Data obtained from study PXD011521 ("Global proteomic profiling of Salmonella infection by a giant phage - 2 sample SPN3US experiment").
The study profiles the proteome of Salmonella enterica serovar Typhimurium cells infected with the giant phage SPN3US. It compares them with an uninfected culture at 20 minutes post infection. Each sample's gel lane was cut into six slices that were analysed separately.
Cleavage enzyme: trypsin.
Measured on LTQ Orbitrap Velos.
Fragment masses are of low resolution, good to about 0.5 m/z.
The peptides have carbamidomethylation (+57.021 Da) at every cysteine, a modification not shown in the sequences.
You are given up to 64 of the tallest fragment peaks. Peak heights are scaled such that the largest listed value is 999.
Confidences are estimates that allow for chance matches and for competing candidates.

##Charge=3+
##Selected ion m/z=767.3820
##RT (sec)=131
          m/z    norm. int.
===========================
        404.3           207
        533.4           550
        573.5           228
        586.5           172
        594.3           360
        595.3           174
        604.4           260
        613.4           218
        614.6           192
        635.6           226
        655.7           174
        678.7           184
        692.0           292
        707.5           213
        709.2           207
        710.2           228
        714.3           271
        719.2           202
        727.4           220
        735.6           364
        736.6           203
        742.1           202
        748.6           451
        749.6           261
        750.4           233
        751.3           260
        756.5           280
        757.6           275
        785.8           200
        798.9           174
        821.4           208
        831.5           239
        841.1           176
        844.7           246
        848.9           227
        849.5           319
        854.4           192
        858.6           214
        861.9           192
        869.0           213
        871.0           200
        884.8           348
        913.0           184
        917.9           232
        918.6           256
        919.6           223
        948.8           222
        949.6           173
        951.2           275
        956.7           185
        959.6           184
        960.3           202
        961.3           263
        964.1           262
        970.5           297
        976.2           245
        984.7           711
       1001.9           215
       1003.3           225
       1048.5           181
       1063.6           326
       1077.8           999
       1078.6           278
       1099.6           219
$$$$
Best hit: NDAQAIEEVEGLLSNIAEAWK
Posterior probability: 99%
Modified residues: none
Monoisotopic mass: 2299.1332 Da
Error: -3.9 ppm
Intensity explained: 33%
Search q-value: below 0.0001
Observed mass: 2299.124 Da
Order taken from the database: N1-I6, E7-V9, G11-L12, N15-I16
Fragment ions: y3 at 404.3, y4 at 533.4, y5 at 604.4, y7 at 831.5, y8 at 918.6, y15(2+) at 844.7, b6 at 613.4, b9 at 970.5, b10 at 1099.6, b12(2+) at 635.6, b13(2+) at 692.0, b14(2+) at 735.6, b17(2+) at 884.8, b19(2+) at 984.7, b20(2+) at 1077.8